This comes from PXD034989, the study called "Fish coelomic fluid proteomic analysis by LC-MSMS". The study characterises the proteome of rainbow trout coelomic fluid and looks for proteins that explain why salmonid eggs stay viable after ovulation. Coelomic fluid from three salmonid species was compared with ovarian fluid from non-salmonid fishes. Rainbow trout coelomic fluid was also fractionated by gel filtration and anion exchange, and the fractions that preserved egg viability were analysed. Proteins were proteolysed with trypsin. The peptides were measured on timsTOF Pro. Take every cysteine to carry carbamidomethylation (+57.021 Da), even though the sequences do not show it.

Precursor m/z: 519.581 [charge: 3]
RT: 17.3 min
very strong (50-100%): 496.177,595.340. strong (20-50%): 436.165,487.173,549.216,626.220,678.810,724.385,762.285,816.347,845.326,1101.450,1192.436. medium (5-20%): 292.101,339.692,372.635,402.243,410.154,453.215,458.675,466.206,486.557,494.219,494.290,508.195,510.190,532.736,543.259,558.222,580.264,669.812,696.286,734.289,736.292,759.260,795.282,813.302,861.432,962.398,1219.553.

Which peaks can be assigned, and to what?
453.215 [b4+], 486.557 [y13+++], 494.290 [y4+], 595.340 [y5+], 669.812 [y12-H2O++], 678.810 [y12++], 696.286 [b7+], 724.385 [y6+], 861.432 [y7+], 962.398 [b9+], 1219.553 [y11+]

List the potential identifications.
1) VTHDGADHETSFLK (99%)